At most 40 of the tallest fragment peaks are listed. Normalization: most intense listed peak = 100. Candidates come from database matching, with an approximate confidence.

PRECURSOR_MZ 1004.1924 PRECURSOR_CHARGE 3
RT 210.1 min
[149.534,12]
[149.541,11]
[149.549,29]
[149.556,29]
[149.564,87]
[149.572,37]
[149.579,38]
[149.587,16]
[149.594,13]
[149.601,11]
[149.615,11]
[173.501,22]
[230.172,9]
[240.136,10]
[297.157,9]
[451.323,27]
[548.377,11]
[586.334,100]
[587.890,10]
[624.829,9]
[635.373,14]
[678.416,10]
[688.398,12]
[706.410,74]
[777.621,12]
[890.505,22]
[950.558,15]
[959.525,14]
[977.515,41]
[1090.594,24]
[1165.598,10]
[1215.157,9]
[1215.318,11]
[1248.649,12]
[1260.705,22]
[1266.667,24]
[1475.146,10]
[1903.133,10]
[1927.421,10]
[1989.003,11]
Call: [TMTpro]-AASTAPSSTSTPAASSAGLIYIDPSNLR
Chance of being right: 90%
Modifications: a TMTpro tag on the N-terminus
Molecular formula: C123[13C]7H213N33[15N]2O46
Theoretical neutral mass: 3009.5579 Da
Explained intensity: 45%
Cleavages seen: 9 of 27
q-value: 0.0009
Protein: E3 ubiquitin-protein ligase UBR5 (Ubr5, Q80TP3)
Residues: 1720-1747
Species: Mus musculus
Fragment assignments:
[149.534,12] (none)
[149.541,11] (none)
[149.549,29] (none)
[149.556,29] (none)
[149.564,87] (none)
[149.572,37] (none)
[149.579,38] (none)
[149.587,16] (none)
[149.594,13] (none)
[149.601,11] (none)
[149.615,11] (none)
[173.501,22] (none)
[230.172,9] (none)
[240.136,10] (internal-PAA)
[297.157,9] (none)
[451.323,27] (none)
[548.377,11] (none)
[586.334,100] (y5)
[587.890,10] (none)
[624.829,9] (none)
[635.373,14] (b4)
[678.416,10] (a5)
[688.398,12] (b5-H2O)
[706.410,74] (b5)
[777.621,12] (none)
[890.505,22] (b7)
[950.558,15] (none)
[959.525,14] (b8-H2O)
[977.515,41] (b8)
[1090.594,24] (y9)
[1165.598,10] (b10)
[1215.157,9] (none)
[1215.318,11] (none)
[1248.649,12] (b11-H2O)
[1260.705,22] (y11)
[1266.667,24] (b11)
[1475.146,10] (none)
[1903.133,10] (none)
[1927.421,10] (none)
[1989.003,11] (none)

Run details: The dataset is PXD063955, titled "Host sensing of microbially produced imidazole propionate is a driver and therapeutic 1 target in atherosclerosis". The origin of the sample is Mus musculus. Enzyme: trypsin. The instrument in this experiment was Orbitrap Fusion; ions were fragmented by HCD.